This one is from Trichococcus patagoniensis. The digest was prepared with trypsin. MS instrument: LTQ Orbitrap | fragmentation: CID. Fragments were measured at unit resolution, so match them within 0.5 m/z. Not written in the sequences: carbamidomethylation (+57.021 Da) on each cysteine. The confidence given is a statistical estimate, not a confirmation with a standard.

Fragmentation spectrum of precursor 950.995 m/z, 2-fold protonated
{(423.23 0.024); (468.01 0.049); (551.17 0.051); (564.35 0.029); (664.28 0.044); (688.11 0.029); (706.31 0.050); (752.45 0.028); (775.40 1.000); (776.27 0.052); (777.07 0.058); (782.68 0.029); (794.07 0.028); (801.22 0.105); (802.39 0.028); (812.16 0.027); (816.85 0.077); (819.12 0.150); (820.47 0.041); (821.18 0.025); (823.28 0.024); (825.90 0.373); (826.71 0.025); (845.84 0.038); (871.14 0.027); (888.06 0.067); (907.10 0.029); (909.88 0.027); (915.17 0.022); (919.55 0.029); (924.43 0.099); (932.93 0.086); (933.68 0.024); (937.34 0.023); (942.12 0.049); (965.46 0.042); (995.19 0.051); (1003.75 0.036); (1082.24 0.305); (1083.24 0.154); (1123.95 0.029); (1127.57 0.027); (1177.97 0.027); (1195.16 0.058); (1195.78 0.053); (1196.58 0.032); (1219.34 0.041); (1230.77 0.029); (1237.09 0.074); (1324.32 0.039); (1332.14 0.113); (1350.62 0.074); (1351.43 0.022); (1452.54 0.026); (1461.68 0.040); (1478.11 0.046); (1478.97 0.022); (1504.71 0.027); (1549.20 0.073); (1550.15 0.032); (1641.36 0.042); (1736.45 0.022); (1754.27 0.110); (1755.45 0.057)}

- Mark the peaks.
  423.23,y3 +YLK
551.17,y4 +Q
664.28,y5 +L
924.43,y7 +M[Oxidation]I
1082.24,y9 +SA
1452.54,y12 +QEI
775.40,y13++ +P
825.90,y14++ +T
706.31,b6
819.12,b7 +I
1350.62,b12
688.11,b6-H2O
801.22,b7-H2O
1219.34,b11-H2O
802.39,b7-H2O isotope
1083.24,y9 isotope
1351.43,b12 isotope

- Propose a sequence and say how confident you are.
  SYTPQEISAM[Oxidation]ILQYLK 99%

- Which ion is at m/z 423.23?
  That peak, m/z 423.23, is y3: the last 3 residues (YLK), charge 1+.